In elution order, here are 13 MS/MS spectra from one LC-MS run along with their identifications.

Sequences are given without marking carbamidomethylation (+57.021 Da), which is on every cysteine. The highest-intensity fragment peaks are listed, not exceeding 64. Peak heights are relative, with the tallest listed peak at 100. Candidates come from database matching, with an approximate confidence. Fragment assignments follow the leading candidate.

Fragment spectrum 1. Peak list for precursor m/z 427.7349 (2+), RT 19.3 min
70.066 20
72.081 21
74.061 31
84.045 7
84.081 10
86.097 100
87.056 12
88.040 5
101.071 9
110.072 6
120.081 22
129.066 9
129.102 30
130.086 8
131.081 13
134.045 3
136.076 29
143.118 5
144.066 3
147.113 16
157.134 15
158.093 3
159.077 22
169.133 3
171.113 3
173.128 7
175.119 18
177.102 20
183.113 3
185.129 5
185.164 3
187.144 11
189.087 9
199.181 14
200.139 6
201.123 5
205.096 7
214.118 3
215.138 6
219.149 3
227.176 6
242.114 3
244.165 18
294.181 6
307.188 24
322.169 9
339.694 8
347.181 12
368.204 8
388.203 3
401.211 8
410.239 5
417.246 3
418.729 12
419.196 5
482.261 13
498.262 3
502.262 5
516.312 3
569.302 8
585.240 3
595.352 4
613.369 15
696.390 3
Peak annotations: y1 = 147.11; y2 = 294.18; y4 = 482.26; y6 = 696.39; b2 = 159.08; y1-H2O = 129.10; y1-NH3 = 130.09; y6-H2O^2+ = 339.69; y7-H2O^2+ = 368.20; b3-H2O = 242.11; a1 = 74.06; a2 = 131.08; precursor-H2O^2+ = 418.73; imm K-NH3 = 84.08; imm L/I = 86.10; imm F = 120.08
Peptide call: TGTISTFK
Chance of being right: 99%
Cleavages seen: 4 of 7 | Protein: Tr-type G domain-containing protein (PSYICH_LOCUS7220, A0A9P0CXX5)

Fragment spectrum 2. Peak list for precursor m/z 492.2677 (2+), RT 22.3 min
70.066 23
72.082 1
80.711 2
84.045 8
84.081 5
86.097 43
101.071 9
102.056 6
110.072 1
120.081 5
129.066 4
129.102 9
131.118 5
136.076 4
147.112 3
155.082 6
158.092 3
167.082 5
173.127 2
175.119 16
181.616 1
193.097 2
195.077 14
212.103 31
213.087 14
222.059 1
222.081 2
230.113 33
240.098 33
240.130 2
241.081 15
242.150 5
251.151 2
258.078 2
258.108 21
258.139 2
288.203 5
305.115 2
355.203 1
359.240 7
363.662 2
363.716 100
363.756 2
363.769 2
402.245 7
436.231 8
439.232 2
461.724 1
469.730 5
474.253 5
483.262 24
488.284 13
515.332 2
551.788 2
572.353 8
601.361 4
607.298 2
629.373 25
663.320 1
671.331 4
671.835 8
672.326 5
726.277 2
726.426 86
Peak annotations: y1 = 175.12; y2 = 288.20; y3 = 402.25; y4 = 515.33; y5 = 572.35; y6 = 629.37; y7 = 726.43; y7^2+ = 363.72; b2 = 258.11; y1-NH3 = 158.09; y7-NH3^2+ = 355.20; b2-H2O = 240.10; b2-NH3 = 241.08; a1 = 101.07; a2 = 230.11; precursor-H2O^2+ = 483.26; internal-PG = 155.08; internal-PGG = 212.10; internal-PGGLN = 439.23; imm P = 70.07; imm E-H2O = 84.05; imm L/I = 86.10; imm E = 102.06
Peptide call: QEPGGLNIR
Chance of being right: 99%
Cleavages seen: 7 of 8 | Protein: Fatty acid synthase (PSYICH_LOCUS15116, A0A9P0DBQ1)

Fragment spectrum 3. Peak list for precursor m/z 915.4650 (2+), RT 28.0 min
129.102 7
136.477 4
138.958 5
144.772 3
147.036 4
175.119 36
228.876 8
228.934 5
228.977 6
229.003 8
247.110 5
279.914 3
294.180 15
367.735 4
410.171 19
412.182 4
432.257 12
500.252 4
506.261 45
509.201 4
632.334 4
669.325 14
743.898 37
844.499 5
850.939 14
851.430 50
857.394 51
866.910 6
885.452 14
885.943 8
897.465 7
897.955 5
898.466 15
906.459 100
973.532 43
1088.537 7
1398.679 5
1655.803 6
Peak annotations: y1 = 175.12; y3 = 432.26; y5 = 632.33; y7 = 844.50; y8 = 973.53; y9 = 1088.54; y12^2+ = 743.90; y14^2+ = 850.94; b4 = 500.25; b7 = 857.39; b12 = 1398.68; b14 = 1655.80; precursor-H2O^2+ = 906.46
Peptide call: EVDRLEDELVAEKER
Chance of being right: 99%
Cleavages seen: 9 of 14 | Protein: Tropomyosin (PSYICH_LOCUS13789, A0A9P0GLQ4)

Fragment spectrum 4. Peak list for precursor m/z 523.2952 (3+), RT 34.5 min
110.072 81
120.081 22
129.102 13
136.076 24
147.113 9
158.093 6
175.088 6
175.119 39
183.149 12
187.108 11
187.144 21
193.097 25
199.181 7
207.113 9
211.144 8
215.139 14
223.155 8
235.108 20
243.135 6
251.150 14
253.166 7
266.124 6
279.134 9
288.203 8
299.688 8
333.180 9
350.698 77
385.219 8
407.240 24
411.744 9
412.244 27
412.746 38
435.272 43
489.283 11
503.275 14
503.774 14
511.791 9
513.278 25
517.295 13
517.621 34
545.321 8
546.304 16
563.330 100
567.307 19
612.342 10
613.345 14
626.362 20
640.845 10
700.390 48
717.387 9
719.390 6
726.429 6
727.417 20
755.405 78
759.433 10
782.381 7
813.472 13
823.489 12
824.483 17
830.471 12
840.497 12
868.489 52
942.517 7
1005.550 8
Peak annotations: y1 = 175.12; y2 = 288.20; y3 = 435.27; y4 = 563.33; y5 = 700.39; y5^2+ = 350.70; y6 = 813.47; y6^2+ = 407.24; y7 = 942.52; b3 = 385.22; b4 = 513.28; b5 = 626.36; b6 = 755.41; b7 = 868.49; b8 = 1005.55; b8^2+ = 503.28; b9^2+ = 567.31; b10^2+ = 640.85; y1-NH3 = 158.09; y4-H2O = 545.32; y4-NH3 = 546.30; y11-NH3^2+ = 719.39; b2-NH3 = 253.17; a7 = 840.50; precursor-H2O^3+ = 517.30; precursor-NH3^3+ = 517.62; internal-LE-CO = 215.14; internal-LH-CO = 223.16; internal-LE = 243.14; internal-LH = 251.15; internal-HQ = 266.12; imm H = 110.07; imm F = 120.08; b8^2+ M+1 = 503.77
Peptide call: LRDQLELHQFLR
Chance of being right: 99%
Cleavages seen: 9 of 11 | Protein: Spectrin beta chain (PSYICH_LOCUS1264, A0A9P0CIG6)

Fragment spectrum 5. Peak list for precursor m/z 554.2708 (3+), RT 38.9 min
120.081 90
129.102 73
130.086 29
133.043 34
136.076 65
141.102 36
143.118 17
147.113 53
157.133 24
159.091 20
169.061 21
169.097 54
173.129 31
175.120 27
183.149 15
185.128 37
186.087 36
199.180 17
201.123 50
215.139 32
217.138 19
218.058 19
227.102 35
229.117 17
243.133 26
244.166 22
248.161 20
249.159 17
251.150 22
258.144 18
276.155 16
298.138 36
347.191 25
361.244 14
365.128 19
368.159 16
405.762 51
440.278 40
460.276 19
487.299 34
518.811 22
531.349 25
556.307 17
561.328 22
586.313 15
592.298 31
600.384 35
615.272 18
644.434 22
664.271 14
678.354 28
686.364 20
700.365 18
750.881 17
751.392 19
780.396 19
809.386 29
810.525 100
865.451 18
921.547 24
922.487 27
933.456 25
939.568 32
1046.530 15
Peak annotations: y1 = 147.11; y2 = 276.16; y3 = 347.19; y4 = 460.28; y5 = 561.33; y8 = 933.46; y9 = 1046.53; y10^2+ = 592.30; y13^2+ = 750.88; b2 = 218.06; b3 = 365.13; b5 = 615.27; y1-H2O = 129.10; y1-NH3 = 130.09; y2-H2O = 258.14; a1 = 133.04; imm F = 120.08
Peptide call: CGFLHLEDQTLAEK
Chance of being right: 99%
Cleavages seen: 11 of 13 | Protein: RRM domain-containing protein (PSYICH_LOCUS2705, A0A9P0CIU7)

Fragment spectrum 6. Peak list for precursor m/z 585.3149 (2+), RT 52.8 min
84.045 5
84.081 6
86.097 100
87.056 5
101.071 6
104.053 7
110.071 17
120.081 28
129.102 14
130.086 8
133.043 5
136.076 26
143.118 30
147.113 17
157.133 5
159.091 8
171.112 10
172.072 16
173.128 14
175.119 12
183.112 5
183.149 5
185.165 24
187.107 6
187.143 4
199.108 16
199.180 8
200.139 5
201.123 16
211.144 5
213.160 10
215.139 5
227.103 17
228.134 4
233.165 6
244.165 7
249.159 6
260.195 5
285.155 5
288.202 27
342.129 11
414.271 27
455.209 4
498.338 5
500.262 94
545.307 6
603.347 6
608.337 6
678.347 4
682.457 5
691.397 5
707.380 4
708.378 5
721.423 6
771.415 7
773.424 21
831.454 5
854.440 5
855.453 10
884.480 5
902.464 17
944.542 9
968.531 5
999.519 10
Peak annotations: y1 = 147.11; y2 = 260.20; y4 = 414.27; y5 = 545.31; y7 = 773.42; y8 = 902.46; y9 = 999.52; y9^2+ = 500.26; b2 = 171.11; y1-H2O = 129.10; y1-NH3 = 130.09; a2 = 143.12; internal-LP-CO = 183.15; internal-PE-CO = 199.11; internal-LP = 211.14; internal-PE = 227.10; internal-PED = 342.13; imm E-H2O = 84.05; imm K-NH3 = 84.08; imm L/I = 86.10; imm M = 104.05
Peptide call: GLPEDIMPGIK
Chance of being right: 99%
Cleavages seen: 7 of 10 | Protein: Ubiquitin-like domain-containing protein (PSYICH_LOCUS15493, A0A9P0GNV4)

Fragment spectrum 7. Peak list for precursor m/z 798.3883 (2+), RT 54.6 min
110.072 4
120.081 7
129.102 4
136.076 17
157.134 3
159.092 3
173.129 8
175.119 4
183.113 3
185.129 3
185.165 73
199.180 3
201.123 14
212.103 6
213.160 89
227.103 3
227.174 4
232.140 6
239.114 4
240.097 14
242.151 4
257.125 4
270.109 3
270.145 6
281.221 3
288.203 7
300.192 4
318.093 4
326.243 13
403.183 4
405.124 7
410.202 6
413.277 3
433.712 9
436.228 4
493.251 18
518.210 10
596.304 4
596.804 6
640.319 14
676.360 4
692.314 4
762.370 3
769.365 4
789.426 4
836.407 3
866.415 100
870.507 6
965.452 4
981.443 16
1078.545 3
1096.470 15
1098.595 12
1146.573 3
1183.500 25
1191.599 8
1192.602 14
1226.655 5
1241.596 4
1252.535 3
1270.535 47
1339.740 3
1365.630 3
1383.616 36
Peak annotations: y1 = 175.12; y2 = 232.14; y4 = 436.23; y5 = 493.25; y6 = 640.32; y7 = 769.37; y8 = 866.42; y8^2+ = 433.71; y9 = 981.44; y10 = 1096.47; y11 = 1183.50; y12 = 1270.54; y13 = 1383.62; y13^2+ = 692.31; b2 = 213.16; b3 = 326.24; b4 = 413.28; a2 = 185.17; internal-LS-CO = 173.13; internal-LS-H2O = 183.11; internal-LS = 201.12; internal-PE = 227.10; internal-VLS = 300.19; internal-SDD = 318.09; internal-LSSD = 403.18; internal-SSDD = 405.12; imm F = 120.08
Peptide call: IVLSSDDPEFGGFGR
Chance of being right: 99%
Cleavages seen: 12 of 14 | Protein: 1,4-alpha-glucan branching enzyme (PSYICH_LOCUS12677, A0A9P0GJT3)
Probable second peptide in the scan: QQIGAPMPGTVIDIR, charge 2, m/z 798.43; its peaks: b2 = 257.13; y2 = 288.20; y8 = 870.51; y10 = 1098.60; y12 = 1226.66; y13 = 1339.74

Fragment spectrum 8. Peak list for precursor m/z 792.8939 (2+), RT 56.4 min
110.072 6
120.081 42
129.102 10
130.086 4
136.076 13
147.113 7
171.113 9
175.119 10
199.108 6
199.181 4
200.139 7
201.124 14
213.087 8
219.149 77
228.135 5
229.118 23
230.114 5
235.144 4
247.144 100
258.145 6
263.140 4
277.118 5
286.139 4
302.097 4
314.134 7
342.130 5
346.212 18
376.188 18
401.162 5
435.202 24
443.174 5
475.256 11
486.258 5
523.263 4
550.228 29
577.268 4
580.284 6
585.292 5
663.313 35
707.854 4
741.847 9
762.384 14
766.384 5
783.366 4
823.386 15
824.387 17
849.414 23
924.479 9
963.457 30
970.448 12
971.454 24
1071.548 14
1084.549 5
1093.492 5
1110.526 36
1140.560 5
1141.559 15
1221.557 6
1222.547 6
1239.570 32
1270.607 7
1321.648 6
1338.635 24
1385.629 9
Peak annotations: y1 = 147.11; y3 = 435.20; y4 = 550.23; y5 = 663.31; y6 = 762.38; y7 = 849.41; y8 = 963.46; y9 = 1110.53; y10 = 1239.57; y11 = 1338.64; b2 = 247.14; b3 = 346.21; b4 = 475.26; y1-H2O = 129.10; y1-NH3 = 130.09; y2-NH3 = 258.15; y9-NH3 = 1093.49; y10-H2O = 1221.56; y10-NH3 = 1222.55; a2 = 219.15; internal-VE-CO = 201.12; internal-VE = 229.12; internal-EF = 277.12; internal-FVE = 376.19; imm F = 120.08
Peptide call: VFVEFNSVLDCQK
Chance of being right: 99%
Cleavages seen: 10 of 12 | Protein: Splicing factor U2AF subunit (PSYICH_LOCUS6946, A0A9P0CNJ0)

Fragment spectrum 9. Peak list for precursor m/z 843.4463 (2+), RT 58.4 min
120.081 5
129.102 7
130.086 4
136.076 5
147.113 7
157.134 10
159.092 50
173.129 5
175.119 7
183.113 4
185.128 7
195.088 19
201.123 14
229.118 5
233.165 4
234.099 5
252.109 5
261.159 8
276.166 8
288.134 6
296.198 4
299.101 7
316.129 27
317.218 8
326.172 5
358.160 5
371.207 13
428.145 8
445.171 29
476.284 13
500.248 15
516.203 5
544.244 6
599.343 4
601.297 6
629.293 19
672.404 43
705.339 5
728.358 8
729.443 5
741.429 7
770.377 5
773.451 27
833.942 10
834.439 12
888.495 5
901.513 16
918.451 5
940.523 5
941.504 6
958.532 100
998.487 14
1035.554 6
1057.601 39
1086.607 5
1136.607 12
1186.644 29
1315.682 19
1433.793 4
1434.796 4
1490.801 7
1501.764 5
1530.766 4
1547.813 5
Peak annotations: y1 = 175.12; y2 = 276.17; y4 = 476.28; y6 = 672.40; y7 = 773.45; y8 = 901.51; y9 = 958.53; y10 = 1057.60; y11 = 1186.64; y12 = 1315.68; y13 = 1501.76; b2 = 185.13; b3 = 371.21; b4 = 500.25; b5 = 629.29; b6 = 728.36; y9-H2O = 940.52; y9-NH3 = 941.50; a2 = 157.13; a5 = 601.30; precursor-H2O^2+ = 834.44; internal-SL-CO = 173.13; internal-SL-H2O = 183.11; internal-SL = 201.12; internal-EV = 229.12; internal-WE-CO = 288.13; internal-WE = 316.13; internal-EEV = 358.16; internal-WEE = 445.17; internal-WEEV = 544.24; imm W = 159.09
Peptide call: AIWEEVGQTPVSLTR
Chance of being right: 99%
Cleavages seen: 11 of 14 | Protein: 3-hydroxyacyl-CoA dehydrogenase (PSYICH_LOCUS10169, A0A9P0D389)

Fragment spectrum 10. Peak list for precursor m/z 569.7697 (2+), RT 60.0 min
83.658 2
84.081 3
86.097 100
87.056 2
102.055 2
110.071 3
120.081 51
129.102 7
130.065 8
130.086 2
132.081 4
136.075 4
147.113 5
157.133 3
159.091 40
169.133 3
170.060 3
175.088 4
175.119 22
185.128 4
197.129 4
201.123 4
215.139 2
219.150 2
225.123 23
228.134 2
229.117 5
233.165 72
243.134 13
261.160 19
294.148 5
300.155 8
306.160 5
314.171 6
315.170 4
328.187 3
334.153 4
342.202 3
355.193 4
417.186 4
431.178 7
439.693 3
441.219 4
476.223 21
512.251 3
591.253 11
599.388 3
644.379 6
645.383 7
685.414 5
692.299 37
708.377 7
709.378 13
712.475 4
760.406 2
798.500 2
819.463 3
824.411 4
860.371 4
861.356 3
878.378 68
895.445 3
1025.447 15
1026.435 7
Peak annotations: y1 = 175.12; y3 = 476.22; y4 = 591.25; y5 = 692.30; y6 = 878.38; y6^2+ = 439.69; y7 = 1025.45; b2 = 261.16; y6-H2O = 860.37; y6-NH3 = 861.36; y6-NH3^2+ = 431.18; a2 = 233.17; internal-FW-CO = 306.16; internal-FW = 334.15; imm L/I = 86.10; imm F = 120.08; imm W = 159.09
Peptide call: IFWTDWDR
Chance of being right: 99%
Cleavages seen: 6 of 7 | Protein: Nidogen (PSYICH_LOCUS5710, A0A9P0GBN4)

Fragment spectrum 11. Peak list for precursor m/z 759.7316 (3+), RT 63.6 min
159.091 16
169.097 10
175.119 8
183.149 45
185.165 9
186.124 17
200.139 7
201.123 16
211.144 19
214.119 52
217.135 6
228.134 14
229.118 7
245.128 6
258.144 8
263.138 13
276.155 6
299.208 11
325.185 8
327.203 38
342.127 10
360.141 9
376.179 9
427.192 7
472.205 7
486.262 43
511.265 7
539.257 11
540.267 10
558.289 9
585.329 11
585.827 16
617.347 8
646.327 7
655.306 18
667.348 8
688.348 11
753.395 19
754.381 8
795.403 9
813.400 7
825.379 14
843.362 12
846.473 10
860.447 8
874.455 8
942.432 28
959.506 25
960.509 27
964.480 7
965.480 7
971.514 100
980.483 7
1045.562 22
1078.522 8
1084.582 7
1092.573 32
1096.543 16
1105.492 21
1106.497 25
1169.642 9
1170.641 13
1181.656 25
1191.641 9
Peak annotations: y8 = 874.46; y9 = 971.51; y9^2+ = 486.26; y11 = 1181.66; y16^2+ = 860.45; b3 = 214.12; b4 = 327.20; b7 = 558.29; b10 = 813.40; b12 = 1096.54; y2-H2O = 200.14; y2-NH3 = 201.12; y3-H2O = 299.21; b10-H2O = 795.40; b12-H2O = 1078.52; a3 = 186.12; internal-LSG = 258.14; internal-PSNQ = 427.19; internal-PSNQLD = 655.31; imm W = 159.09
Peptide call: AAALSGSPTGPWPIPSNQLDVAK
Chance of being right: 90%
Cleavages seen: 7 of 22 | Protein: Carboxylic ester hydrolase (PSYICH_LOCUS3171, A0A9P0CPX3)

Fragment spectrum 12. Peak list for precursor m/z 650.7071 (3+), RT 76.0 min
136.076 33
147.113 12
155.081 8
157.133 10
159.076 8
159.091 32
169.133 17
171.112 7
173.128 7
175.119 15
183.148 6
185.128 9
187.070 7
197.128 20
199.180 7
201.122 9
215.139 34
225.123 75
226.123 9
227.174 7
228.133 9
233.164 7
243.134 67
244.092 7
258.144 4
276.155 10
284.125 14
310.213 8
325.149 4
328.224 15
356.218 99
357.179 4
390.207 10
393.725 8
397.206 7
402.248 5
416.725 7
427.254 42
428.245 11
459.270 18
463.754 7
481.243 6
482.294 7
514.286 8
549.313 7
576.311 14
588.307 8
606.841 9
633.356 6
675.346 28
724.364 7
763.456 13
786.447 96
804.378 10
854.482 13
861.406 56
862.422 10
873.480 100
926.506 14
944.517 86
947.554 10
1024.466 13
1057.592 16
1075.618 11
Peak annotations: y1 = 175.12; y3 = 402.25; y4 = 549.31; y6 = 763.46; y8 = 947.55; y9 = 1075.62; y10^2+ = 606.84; y14^2+ = 854.48; b2 = 243.13; b2-H2O = 225.12; a2 = 215.14; internal-LPV = 310.21; internal-LLT = 328.22; imm W = 159.09
Peptide call: ELPVLWHQALLTFVQR
Chance of being right: 90%
Cleavages seen: 8 of 15 | Protein: Bystin (PSYICH_LOCUS11741, A0A9P0GJ95)

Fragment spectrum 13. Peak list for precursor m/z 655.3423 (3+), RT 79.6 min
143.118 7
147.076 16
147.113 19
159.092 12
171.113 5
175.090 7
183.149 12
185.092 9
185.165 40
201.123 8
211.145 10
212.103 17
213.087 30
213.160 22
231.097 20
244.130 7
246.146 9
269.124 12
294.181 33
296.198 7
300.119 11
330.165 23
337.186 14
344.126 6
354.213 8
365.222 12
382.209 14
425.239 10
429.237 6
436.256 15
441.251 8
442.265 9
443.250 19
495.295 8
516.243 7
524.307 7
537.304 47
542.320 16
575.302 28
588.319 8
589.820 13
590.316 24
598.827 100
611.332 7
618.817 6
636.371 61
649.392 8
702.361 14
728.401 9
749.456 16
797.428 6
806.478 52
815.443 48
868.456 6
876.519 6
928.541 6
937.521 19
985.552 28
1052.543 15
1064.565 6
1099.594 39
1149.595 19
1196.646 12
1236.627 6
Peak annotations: y1 = 147.11; y2 = 294.18; y3 = 365.22; y4 = 436.26; y5 = 537.30; y6 = 636.37; y7 = 749.46; y8 = 806.48; y9 = 937.52; y10 = 1052.54; y11 = 1149.60; y11^2+ = 575.30; y12 = 1236.63; y12^2+ = 618.82; b2 = 213.16; b4 = 443.25; b5 = 542.32; b6 = 728.40; b3-H2O = 296.20; b4-H2O = 425.24; b5-H2O = 524.31; a2 = 185.17; internal-GL-CO = 143.12; internal-GL = 171.11; internal-SP = 185.09; internal-VT = 201.12; internal-PD = 213.09; internal-TE = 231.10; internal-TAA = 244.13; internal-SPD = 300.12; internal-VTE = 330.17; internal-PDM = 344.13; internal-VTEV = 429.24; internal-TEVW = 516.24; imm W = 159.09
Peptide call: LVTEVWSPDMGLVTAAFK
Chance of being right: 99%
Cleavages seen: 15 of 17 | Protein: long-chain-fatty-acid--CoA ligase (PSYICH_LOCUS6098, A0A9P0CQP0)
Probable second peptide in the scan: IPNGILNFFFK, charge 2, m/z 655.37; its peaks: b2 = 211.15; b4 = 382.21; y3 = 441.25; b5 = 495.30; y4 = 588.32; y5 = 702.36; y6 = 815.44; y8 = 985.55; y9 = 1099.59; y10 = 1196.65

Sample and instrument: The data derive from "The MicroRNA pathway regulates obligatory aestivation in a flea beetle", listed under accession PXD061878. The sample material stems from Psylliodes chrysocephalus. Experimental condition: material: whole body, adult females (pool of 4). Cleavage enzyme: trypsin. Fragmentation by HCD; spectra measured on Q Exactive.